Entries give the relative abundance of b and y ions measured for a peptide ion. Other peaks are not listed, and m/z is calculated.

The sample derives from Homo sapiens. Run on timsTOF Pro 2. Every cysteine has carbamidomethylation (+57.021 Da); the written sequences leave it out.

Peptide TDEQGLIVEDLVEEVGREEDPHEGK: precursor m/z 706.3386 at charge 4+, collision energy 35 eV
470.2358 58 y_4
474.1831 74 b_4
531.2045 100 b_5
567.2885 42 y_5
644.2886 98 b_6
691.3207 70 y_12 2+
755.8420 22 y_13 2+
757.3727 88 b_7
805.3763 61 y_14 2+
811.3581 50 y_7
856.4411 54 b_8
940.4007 56 y_8
983.9531 81 y_17 2+
1090.0293 55 y_19 2+

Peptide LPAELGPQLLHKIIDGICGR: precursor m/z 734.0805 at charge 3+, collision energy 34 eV
452.2395 77 y_8 2+
584.8164 66 y_10 2+
641.3585 70 y_11 2+
678.3821 18 b_7
697.9005 15 y_12 2+
761.9297 55 y_13 2+
806.4407 58 b_8
838.9669 89 y_15 2+
903.4717 34 y_8
919.5247 100 b_9
1032.6088 30 b_10
1168.6255 35 y_10
1281.7096 58 y_11
1394.7937 14 y_12

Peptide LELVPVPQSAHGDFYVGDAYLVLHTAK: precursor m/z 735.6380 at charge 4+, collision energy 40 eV
243.1339 58 b_2
319.1976 53 y_3
356.2180 27 b_3
455.2864 38 b_4
456.2565 100 y_4
472.7818 32 y_8 2+
508.3004 37 y_9 2+
552.3392 16 b_5
565.8138 34 y_10 2+
569.3406 40 y_5
643.8588 25 y_12 2+
668.4090 44 y_6
725.3904 28 y_13 2+
781.4930 70 y_7
798.9247 37 y_14 2+
884.9489 33 y_16 2+
944.5564 31 y_8
953.4783 31 y_17 2+
988.9969 52 y_18 2+
1015.5935 31 y_9
1032.5129 41 y_19 2+
1096.5422 3 y_20 2+
1130.6205 22 y_10
1136.5679 29 b_21 2+
1145.0686 73 y_21 2+
1187.6418 41 y_11
1194.6028 19 y_22 2+
1243.1292 16 y_23 2+
1286.7103 17 y_12
1596.8420 3 y_14

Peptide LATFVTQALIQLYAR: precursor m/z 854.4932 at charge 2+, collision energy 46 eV
286.1761 53 b_3
409.2194 40 y_3
433.2445 27 b_4
522.3035 67 y_4
532.3130 44 b_5
633.3607 21 b_6
650.3621 82 y_5
761.4192 26 b_7
763.4461 75 y_6
832.4564 70 b_8
876.5302 57 y_7
945.5404 17 b_9
947.5673 47 y_8
1058.6245 21 b_10
1075.6259 88 y_9
1176.6736 100 y_10
1275.7419 8 y_11
1422.8104 26 y_12
1523.8580 7 y_13

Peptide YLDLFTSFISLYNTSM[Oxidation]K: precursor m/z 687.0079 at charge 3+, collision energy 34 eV
381.1802 52 y_3
392.1816 55 b_3
480.2288 47 y_8 2+
482.2279 70 y_4
596.2708 18 y_5
652.3341 29 b_5
753.3818 68 b_6
759.3342 100 y_6
840.4138 32 b_7
872.4182 31 y_7
959.4503 37 y_8
987.4822 31 b_8
1072.5343 42 y_9
1100.5663 85 b_9

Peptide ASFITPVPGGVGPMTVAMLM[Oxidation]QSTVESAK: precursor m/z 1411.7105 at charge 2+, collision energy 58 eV
520.2766 45 b_5
533.2930 90 y_5
617.3293 76 b_6
716.3978 64 b_7
849.4312 100 y_8
1240.5912 41 y_11
1410.6967 19 y_13
1412.7242 59 b_15
1511.7444 42 y_14

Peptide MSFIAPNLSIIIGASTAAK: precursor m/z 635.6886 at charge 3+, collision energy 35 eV
289.1870 69 y_3
366.1482 42 b_3
479.2323 64 b_4
548.3038 69 y_6
550.2694 56 b_5
605.3253 86 y_7
718.4094 100 y_8
761.3651 29 b_7
831.4935 52 y_9
874.4492 34 b_8
944.5775 42 y_10
961.4811 62 b_9
1031.6095 28 y_11
1074.5652 25 b_10
1187.6493 6 b_11
1539.9105 12 y_16

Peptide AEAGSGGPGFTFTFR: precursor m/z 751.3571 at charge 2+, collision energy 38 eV
272.1241 22 b_3
322.1874 32 y_2
329.1456 23 b_4
416.1776 24 b_5
423.2350 27 y_3
473.1991 22 b_6
530.2205 17 b_7
570.3035 70 y_4
671.3511 29 y_5
684.2947 18 b_9
818.4196 16 y_6
831.3632 26 b_10
875.4410 34 y_7
932.4108 25 b_11
972.4938 100 y_8
1029.5153 15 y_9
1079.4792 16 b_12
1086.5367 64 y_10
1173.5687 25 y_11
1230.5902 24 y_12
1301.6273 19 y_13

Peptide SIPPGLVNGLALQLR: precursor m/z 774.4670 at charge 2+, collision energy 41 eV
288.2030 58 y_2
452.2504 73 b_5
529.3456 45 y_4
565.3344 53 b_6
600.3828 82 y_5
713.4669 43 y_6
770.4883 73 y_7
884.5312 100 y_8
983.5997 35 y_9
1096.6837 20 y_10
1153.7052 7 y_11
1250.7579 82 y_12
1347.8107 30 y_13

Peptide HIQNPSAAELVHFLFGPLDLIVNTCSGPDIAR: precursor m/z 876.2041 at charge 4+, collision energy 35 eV
246.1561 49 y_2
359.2401 37 y_3
488.7295 67 y_9 2+
493.2518 27 b_4
545.7509 53 y_10 2+
571.3198 30 y_5
595.2852 50 y_11 2+
628.3413 36 y_6
649.3360 43 b_12 2+
651.8271 41 y_12 2+
715.3734 36 y_7
722.8702 44 b_13 2+
779.4122 26 b_14 2+
852.9465 37 b_15 2+
875.4040 44 y_8
881.4572 78 b_16 2+
948.4534 24 b_9
976.4517 51 y_9
986.5256 37 b_18 2+
1044.0391 53 b_19 2+
1090.4946 100 y_10
1100.5811 52 b_20 2+
1157.1232 30 b_21 2+
1160.6058 21 b_11
1171.6017 16 y_21 2+
1189.5630 36 y_11
1206.6573 35 b_22 2+
1302.6471 24 y_12

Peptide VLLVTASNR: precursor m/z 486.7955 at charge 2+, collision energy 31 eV
447.2310 74 y_4
548.2787 39 y_5
647.3471 46 y_6
760.4312 100 y_7
873.5153 69 y_8

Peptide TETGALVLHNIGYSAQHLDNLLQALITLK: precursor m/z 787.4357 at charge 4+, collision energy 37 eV
332.1452 34 b_3
361.2445 47 y_3
389.1667 60 b_4
460.2038 66 b_5
474.3286 69 y_4
573.2878 36 b_6
587.4127 38 y_5
603.8275 60 b_12 2+
658.4498 38 y_6
685.3591 42 b_13 2+
746.4483 28 y_13 2+
785.4404 35 b_8
786.5084 68 y_7
828.4230 64 b_16 2+
845.9962 58 y_15 2+
889.5121 41 y_16 2+
899.5924 25 y_8
953.4945 31 b_18 2+
971.0438 47 y_17 2+
999.5546 71 y_18 2+
1036.5422 21 b_10
1056.0966 66 y_19 2+
1068.0294 81 b_20 2+
1113.1180 44 y_20 2+
1124.5715 100 b_21 2+
1126.7195 34 y_10
1181.6475 48 y_21 2+
1206.6477 6 b_12
1241.7463 67 y_11
1287.7238 71 y_23 2+